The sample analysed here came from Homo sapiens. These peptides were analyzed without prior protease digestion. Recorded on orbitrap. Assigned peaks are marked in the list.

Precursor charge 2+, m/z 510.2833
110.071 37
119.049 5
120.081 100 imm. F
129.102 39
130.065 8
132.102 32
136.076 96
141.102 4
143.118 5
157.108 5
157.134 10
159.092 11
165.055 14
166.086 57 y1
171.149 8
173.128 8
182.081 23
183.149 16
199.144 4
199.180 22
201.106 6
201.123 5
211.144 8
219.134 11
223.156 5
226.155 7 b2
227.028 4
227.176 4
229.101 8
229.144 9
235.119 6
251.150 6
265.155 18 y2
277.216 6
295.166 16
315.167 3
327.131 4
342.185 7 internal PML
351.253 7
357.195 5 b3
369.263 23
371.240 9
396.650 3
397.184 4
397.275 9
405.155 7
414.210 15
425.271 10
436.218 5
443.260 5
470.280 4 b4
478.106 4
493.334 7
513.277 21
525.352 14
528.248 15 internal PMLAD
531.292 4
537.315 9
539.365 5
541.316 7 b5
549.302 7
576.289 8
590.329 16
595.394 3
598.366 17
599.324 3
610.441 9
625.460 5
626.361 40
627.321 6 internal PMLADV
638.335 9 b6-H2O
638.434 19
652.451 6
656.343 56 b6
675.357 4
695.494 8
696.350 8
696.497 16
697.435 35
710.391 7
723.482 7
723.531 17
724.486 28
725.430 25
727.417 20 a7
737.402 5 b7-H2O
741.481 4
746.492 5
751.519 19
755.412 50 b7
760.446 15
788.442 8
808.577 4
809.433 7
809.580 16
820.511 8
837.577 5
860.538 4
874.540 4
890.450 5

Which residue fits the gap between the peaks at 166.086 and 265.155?
Difference 99.069, in line with valine (V) (residue mass 99.068).

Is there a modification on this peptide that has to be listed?
The answer is no.

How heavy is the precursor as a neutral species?
(m/z − 1.00728) × 2 = 1018.552 Da.

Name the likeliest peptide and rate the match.
  KPMLADVVF (prob. 99%)

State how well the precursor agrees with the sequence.
Theoretical m/z = 510.2833, thus error = -0.1 ppm.

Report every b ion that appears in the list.
b2, b3, b4, b5, b6 and b7.